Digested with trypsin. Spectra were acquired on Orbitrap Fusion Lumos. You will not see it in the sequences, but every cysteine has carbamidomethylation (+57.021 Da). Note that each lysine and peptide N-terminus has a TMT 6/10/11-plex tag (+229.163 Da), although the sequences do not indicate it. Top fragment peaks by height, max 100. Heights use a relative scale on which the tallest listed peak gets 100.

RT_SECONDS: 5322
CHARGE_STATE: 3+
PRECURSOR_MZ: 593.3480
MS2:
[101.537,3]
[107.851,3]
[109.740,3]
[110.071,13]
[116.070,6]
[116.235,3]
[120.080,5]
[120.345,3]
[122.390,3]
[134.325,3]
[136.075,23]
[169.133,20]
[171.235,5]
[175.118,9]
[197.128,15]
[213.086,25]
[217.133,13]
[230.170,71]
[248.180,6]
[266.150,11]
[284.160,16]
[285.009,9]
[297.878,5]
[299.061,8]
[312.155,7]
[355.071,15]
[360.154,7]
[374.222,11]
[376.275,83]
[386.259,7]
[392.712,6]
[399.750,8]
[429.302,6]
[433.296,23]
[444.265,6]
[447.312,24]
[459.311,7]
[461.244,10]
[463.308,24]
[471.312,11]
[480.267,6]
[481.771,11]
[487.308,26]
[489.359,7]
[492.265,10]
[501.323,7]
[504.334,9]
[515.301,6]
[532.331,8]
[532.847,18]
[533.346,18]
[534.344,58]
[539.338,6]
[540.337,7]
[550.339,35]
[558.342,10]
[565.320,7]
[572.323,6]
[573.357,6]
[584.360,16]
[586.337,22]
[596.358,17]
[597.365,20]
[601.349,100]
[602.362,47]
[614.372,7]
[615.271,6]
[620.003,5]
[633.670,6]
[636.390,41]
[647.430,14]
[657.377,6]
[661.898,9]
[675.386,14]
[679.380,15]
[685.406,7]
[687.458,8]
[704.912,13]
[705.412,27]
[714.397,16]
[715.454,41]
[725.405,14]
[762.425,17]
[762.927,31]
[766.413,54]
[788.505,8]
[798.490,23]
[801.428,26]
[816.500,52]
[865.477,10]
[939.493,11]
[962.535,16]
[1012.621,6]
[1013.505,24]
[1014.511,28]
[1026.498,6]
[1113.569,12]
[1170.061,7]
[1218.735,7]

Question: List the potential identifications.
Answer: GLTTLTPVSESSK [99%]

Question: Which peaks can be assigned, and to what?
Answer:
- y1, 376.275
- cleaved tag, 230.170
- y5, 766.413
- b6, 816.500
- b5, 715.454
- y3, 550.339
- y2, 463.308
- b6-18, 798.490
- PVS internal, 284.160
- b4-18, 584.360
- y7, 962.535
- y4, 679.380
- y7^2, 481.771
- PVS-18 internal, 266.150
- y6, 865.477
- a6, 788.505
- a5, 687.458
- y3-18, 532.331
- b3, 501.323
- b8, 1012.621

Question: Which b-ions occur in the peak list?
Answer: b3, b5, b6 and b8.

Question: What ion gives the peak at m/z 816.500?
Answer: Peak m/z 816.500 -> b6: the first 6 residues (GLTTLT), charge 1+.

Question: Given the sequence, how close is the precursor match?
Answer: With a calculated m/z of 593.3486, the error comes to -1.0 ppm.

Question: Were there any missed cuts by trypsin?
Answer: No, none.